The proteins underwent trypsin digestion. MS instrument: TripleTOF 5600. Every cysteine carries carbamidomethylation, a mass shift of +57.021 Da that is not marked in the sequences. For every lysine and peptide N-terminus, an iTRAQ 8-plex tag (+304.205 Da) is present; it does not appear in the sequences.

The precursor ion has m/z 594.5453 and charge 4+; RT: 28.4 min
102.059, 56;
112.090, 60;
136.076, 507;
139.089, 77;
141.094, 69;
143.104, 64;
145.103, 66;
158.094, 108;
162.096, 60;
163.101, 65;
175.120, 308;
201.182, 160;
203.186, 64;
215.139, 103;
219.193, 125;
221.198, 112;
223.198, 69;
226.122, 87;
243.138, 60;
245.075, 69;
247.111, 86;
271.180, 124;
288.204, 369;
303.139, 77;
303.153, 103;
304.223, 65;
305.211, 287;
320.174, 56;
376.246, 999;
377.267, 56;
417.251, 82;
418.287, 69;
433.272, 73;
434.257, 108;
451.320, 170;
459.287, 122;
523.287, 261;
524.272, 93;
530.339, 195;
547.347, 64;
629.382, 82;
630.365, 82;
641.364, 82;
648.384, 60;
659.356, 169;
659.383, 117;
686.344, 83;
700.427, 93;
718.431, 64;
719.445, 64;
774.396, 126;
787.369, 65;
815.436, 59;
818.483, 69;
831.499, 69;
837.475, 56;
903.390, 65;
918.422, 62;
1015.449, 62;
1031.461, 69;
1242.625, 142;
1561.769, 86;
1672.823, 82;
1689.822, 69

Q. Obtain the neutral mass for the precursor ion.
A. Take the m/z, subtract 1.00728, multiply what remains by 4, and you get 2374.152 Da.

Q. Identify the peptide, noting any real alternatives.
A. AM[Oxidation]YQYRPQNEDELELR (99%)

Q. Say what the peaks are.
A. 136.076 is imm. Y, 158.094 is y1-NH3, 175.120 is y1, 226.122 is internal PQ, 271.180 is y2-NH3, 288.204 is y2, 305.211 is intact tag, 320.174 is internal YR, 376.246 is b1, 417.251 is y3, 459.287 is b2-CH4SO, 523.287 is b2, 530.339 is y4, 641.364 is y5-H2O, 659.383 is y5, 686.344 is b3, 774.396 is y6, 918.422 is y14-NH3^2, 1561.769 is y12, 1672.823 is y13-NH3, 1689.822 is y13

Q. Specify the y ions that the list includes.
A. y1, y2, y3, y4, y5, y6, y12 and y13.